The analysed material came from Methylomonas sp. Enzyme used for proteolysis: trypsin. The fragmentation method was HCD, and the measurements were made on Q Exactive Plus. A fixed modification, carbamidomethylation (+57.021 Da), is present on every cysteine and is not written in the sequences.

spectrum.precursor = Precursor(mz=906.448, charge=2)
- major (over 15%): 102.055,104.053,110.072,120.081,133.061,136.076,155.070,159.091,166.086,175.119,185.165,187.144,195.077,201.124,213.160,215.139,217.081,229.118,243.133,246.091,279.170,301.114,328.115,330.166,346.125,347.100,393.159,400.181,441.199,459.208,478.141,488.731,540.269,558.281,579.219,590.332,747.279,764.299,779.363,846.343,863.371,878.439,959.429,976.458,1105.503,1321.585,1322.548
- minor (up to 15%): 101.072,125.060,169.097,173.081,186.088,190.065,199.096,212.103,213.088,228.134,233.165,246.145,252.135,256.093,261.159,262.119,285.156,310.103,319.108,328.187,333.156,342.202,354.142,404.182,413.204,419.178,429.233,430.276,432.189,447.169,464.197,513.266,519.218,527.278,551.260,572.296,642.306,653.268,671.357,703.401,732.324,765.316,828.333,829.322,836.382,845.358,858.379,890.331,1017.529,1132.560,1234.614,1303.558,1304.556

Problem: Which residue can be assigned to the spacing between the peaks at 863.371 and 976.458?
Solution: The step is 113.087; leucine or isoleucine (L/I) has residue mass 113.084 and matches it.

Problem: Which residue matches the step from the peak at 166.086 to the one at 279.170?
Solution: The gap is 113.084, which matches leucine or isoleucine (L/I), residue mass 113.084.

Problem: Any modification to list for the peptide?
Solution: No.

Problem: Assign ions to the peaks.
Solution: 166.086: y1 +F; 279.170: y2 +L; 246.091: b2 +MN; 393.159: b3 +F; 464.197: b4 +A; 579.219: b5 +D; 764.299: b7 +GQ; 863.371: b8 +V; 976.458: b9 +L; 1105.503: b10 +E; 1321.585: b12 +TD; 261.159: y2-H2O; 447.169: b4-NH3; 747.279: b7-NH3; 845.358: b8-H2O; 846.343: b8-NH3; 959.429: b9-NH3; 1303.558: b12-H2O; 1304.556: b12-NH3; 285.156: int(GQV); 301.114: int(DGQ); 328.115: int(ETD-H2O); 328.187: int(DIV); 330.166: int(TDI); 333.156: int(NFA); 342.202: int(VLE); 346.125: int(ETD); 400.181: int(DGQV); 429.233: int(TDIV); 459.208: int(LETD); 101.072: Imm-Q; 102.055: Imm-E; 104.053: Imm-M; 120.081: Imm-F

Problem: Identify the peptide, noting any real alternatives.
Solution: MNFADGQVLETDIVLF
Confidence in the match: secure, 99%

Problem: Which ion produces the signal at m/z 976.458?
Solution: Assignment for m/z 976.458: b9, i.e. the first 9 residues (MNFADGQVL), charge 1+.

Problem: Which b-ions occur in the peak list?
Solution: b2, b3, b4, b5, b7, b8, b9, b10 and b12.

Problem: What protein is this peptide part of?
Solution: Nitrite reductase large subunit (A1356_00385, A0AA91I5J4, Methylomonas koyamae), residues 224 to 239 (not unique: other genes encoding it, 1).

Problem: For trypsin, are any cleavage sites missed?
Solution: Missed sites: 0.